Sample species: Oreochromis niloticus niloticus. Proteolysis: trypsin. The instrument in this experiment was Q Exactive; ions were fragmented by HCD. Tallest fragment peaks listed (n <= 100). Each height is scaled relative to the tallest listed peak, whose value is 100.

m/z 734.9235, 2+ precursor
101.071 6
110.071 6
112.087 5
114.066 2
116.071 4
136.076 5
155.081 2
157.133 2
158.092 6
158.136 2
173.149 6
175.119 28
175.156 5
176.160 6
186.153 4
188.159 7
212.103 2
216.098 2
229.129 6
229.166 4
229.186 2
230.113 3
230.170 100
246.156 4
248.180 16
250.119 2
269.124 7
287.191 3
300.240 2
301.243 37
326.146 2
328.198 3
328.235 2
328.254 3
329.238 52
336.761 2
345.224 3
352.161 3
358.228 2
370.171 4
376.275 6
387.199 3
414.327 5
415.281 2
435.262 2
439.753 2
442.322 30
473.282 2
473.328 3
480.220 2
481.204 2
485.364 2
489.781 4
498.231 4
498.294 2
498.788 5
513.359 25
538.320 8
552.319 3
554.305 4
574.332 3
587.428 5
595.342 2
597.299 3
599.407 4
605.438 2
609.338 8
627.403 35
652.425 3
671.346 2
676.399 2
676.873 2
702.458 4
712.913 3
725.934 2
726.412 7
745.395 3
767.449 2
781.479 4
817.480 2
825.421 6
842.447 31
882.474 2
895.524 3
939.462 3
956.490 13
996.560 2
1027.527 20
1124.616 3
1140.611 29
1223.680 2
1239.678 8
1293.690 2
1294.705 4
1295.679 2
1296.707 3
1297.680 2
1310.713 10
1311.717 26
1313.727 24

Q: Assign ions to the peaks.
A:
175.119,y1
246.156,y2
345.224,y3
473.282,y4
574.332,y5
745.395,y7
842.447,y8
956.490,y9
1027.527,y10
1140.611,y11
329.238,b1
442.322,b2
513.359,b3
627.403,b4
781.479,b6
895.524,b7
996.560,b8
1124.616,b9
158.092,y1-17
229.129,y2-17
328.198,y3-17
671.346,y6-17
825.421,y8-17
939.462,y9-17
301.243,a1
414.327,a2
485.364,a3
599.407,a4
726.412,precursor-17^2
155.081,internal PG
212.103,internal NP
216.098,internal NT
230.113,internal TQ
269.124,internal NPG
370.171,internal PGNT
498.231,internal PGNTQ
597.299,internal PGNTQV
101.071,Imm-Q
112.087,Imm-R-17
230.170,tag ion

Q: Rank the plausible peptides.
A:
  (tmt)-VLANPGNTQVAR - 0.99

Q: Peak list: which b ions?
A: b1, b2, b3, b4, b6, b7, b8 and b9.